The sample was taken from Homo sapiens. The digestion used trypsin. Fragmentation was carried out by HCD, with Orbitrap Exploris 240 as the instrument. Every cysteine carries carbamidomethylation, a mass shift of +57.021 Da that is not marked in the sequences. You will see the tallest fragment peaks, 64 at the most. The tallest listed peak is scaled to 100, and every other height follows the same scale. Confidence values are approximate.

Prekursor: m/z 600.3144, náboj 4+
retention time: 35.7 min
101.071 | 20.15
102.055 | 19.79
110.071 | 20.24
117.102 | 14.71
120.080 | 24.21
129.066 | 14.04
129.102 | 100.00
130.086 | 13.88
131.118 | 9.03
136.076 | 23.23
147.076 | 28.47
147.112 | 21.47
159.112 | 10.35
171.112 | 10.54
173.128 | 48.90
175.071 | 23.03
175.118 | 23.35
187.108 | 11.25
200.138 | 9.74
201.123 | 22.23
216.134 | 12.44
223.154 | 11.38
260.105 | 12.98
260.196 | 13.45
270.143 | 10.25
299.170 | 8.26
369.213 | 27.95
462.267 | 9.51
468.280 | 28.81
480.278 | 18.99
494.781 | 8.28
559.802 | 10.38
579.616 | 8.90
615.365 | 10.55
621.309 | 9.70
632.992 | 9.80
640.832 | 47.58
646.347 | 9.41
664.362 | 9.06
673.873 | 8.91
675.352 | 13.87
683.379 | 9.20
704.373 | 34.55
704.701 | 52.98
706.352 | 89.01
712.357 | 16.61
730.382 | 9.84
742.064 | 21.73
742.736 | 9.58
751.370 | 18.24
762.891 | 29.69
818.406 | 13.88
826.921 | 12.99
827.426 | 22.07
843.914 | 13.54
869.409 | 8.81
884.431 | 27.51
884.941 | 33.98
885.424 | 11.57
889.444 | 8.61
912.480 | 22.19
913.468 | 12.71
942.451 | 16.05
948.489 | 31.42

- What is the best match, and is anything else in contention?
  SSISKKDQIMYERLQESLSR [almost certain, 99%]

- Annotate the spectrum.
  m/z 706.35: y11 2+
m/z 704.70: y17 3+ iso1
m/z 640.83: y10 2+
m/z 704.37: y17 3+
m/z 948.49: y15 2+
m/z 762.89: y12 2+
m/z 147.08: a2
m/z 884.43: y14 2+
m/z 175.12: y1
m/z 136.08: Imm-Y
m/z 175.07: b2
m/z 827.43: y13 2+ iso1
m/z 742.06: y18 3+
m/z 101.07: Imm-Q
m/z 102.06: Imm-E
m/z 818.41: y13-NH3 2+
m/z 675.35: b17 3+
m/z 826.92: y13 2+
m/z 559.80: b10 2+
m/z 270.14: b3-H2O
m/z 462.27: y4
m/z 494.78: y8 2+